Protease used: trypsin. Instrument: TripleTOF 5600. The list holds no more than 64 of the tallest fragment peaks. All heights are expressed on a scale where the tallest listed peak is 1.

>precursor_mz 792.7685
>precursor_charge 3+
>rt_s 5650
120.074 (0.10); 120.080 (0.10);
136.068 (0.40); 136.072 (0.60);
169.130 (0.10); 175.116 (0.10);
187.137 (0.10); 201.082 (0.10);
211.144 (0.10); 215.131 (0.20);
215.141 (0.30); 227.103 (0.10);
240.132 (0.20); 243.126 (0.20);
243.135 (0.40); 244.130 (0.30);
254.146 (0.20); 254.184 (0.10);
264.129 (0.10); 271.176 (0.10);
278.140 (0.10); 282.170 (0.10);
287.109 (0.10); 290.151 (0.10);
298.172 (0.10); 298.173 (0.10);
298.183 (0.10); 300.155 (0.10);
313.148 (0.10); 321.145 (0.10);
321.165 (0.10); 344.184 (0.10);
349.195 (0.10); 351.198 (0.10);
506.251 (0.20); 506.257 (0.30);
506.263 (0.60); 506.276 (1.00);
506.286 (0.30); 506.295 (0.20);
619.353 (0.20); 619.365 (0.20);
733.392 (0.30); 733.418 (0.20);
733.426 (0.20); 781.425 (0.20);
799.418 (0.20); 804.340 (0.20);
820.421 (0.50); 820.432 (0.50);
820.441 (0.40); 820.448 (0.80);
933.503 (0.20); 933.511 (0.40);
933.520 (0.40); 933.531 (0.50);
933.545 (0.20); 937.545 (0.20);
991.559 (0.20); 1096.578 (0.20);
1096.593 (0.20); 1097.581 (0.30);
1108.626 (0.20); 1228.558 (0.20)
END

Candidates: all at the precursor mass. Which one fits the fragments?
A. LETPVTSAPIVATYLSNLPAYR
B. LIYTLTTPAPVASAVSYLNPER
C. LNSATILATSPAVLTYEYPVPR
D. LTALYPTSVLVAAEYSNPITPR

(A)

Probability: 0.99
Annotated peaks: 175.116 (y1) | 215.141 (a2) | 243.135 (b2) | 344.184 (b3) | 506.276 (y4) | 619.353 (y5) | 733.392 (y6) | 799.418 (b8) | 820.432 (y7) | 933.511 (y8) | 991.559 (b10-H2O) | 1096.578 (y9) | 1108.626 (b11)